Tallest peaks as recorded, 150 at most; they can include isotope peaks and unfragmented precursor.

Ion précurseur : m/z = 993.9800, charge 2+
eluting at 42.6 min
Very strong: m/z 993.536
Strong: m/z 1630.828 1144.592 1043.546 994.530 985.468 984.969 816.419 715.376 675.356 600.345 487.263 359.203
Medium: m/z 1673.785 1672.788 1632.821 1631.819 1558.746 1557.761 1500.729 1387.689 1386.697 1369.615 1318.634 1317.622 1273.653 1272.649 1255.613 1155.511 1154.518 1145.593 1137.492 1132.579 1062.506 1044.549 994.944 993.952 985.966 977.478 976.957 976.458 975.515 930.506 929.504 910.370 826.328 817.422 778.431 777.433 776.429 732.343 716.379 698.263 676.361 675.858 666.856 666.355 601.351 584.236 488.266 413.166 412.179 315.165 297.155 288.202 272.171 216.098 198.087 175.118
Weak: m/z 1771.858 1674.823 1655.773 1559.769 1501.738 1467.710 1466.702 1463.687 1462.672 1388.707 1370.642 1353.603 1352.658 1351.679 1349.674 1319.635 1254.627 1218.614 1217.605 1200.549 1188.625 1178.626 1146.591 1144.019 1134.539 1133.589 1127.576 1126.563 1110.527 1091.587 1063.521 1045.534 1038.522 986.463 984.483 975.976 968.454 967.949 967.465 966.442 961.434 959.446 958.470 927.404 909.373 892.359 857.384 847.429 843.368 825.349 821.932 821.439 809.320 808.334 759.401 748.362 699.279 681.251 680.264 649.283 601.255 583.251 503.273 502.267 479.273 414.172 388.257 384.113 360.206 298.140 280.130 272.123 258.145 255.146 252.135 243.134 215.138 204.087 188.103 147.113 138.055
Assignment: QSVDGNNQTNLTDIQSPR
How sure: 99%
Other contenders: n/a
Chemical formula: C79H131N27O33
Precursor mass error: +2.6 ppm
Cleavages seen: 16 of 17
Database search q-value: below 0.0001
Measured neutral mass: 1985.945 Da
Assignments:
* 175.118 = y1
* 272.171 = y2
* 359.203 = y3
* 487.263 = y4
* 600.345 = y5
* 715.376 = y6
* 816.419 = y7
* 929.504 = y8
* 1043.546 = y9
* 1144.592 = y10
* 1272.649 = y11
* 1386.697 = y12
* 1500.729 = y13
* 1557.761 = y14
* 1672.788 = y15
* 1771.858 = y16
* 216.098 = b2
* 315.165 = b3
* 601.255 = b6
* 843.368 = b8
* 255.146 = y2-NH3
* 1254.627 = y11-H2O
* 1255.613 = y11-NH3
* 1655.773 = y15-NH3
* 198.087 = b2-H2O
* 297.155 = b3-H2O
* 298.140 = b3-NH3
* 412.179 = b4-H2O
* 413.166 = b4-NH3
* 583.251 = b6-H2O
* 584.236 = b6-NH3
* 698.263 = b7-NH3
* 825.349 = b8-H2O
* 826.328 = b8-NH3
* 1154.518 = b11-NH3
* 188.103 = a2
* 984.969 = precursor-H2O 2+
* 215.138 = internal LT
* 272.123 = internal VDG
* 414.172 = internal GNNQ
* 360.206 = y3 isotope
* 488.266 = y4 isotope
* 601.351 = y5 isotope
* 716.379 = y6 isotope
* 817.422 = y7 isotope
* 930.506 = y8 isotope
* 985.468 = precursor-H2O 2+ isotope
* 985.966 = precursor-H2O 2+ 2nd isotope
* 986.463 = precursor-H2O 2+ 3rd isotope
* 1044.549 = y9 isotope
* 1145.593 = y10 isotope
* 1146.591 = y10 2nd isotope
* 1155.511 = b11-NH3 isotope
* 1273.653 = y11 isotope
* 1387.689 = y12 isotope
* 1501.738 = y13 isotope
* 1673.785 = y15 isotope

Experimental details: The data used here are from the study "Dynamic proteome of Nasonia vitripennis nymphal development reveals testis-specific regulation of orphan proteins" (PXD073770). This one is from Nasonia vitripennis. Digestion protease: trypsin. Instrument of acquisition: Q Exactive HF.